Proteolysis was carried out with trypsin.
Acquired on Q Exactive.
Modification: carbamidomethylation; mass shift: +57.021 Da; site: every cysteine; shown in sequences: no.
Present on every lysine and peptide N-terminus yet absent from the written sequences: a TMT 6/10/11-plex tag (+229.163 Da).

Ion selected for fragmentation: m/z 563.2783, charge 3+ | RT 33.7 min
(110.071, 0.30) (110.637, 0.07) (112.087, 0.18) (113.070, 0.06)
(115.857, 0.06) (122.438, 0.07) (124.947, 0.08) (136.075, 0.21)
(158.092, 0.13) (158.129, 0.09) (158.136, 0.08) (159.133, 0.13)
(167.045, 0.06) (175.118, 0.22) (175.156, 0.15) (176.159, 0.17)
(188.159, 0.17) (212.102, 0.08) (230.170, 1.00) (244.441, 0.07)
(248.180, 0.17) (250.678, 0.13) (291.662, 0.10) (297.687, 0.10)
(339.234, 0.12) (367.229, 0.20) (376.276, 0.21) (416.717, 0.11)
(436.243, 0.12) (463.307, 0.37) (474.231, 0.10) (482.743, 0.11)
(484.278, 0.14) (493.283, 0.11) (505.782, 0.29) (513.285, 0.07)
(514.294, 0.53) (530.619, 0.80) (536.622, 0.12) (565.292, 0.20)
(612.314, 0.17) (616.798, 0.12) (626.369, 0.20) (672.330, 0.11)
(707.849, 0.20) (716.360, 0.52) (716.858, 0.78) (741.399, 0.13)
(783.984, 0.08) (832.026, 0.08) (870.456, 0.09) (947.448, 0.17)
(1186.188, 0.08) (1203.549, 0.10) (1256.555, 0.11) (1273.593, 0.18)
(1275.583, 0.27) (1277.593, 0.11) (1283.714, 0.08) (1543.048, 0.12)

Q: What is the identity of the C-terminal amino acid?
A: K, lysine.

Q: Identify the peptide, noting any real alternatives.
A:
1. HES(ph)QRDYSK, probability 0.99

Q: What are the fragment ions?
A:
110.071,imm H
112.087,imm R-NH3
136.075,imm Y
230.170,cleaved tag
339.234,a1
367.229,b1
376.276,y1
463.307,y2
482.743,b6-H3PO4++
513.285,y6++
530.619,parent-H3PO4+++
565.292,b3-H3PO4
612.314,y8-H3PO4++
626.369,y3
741.399,y4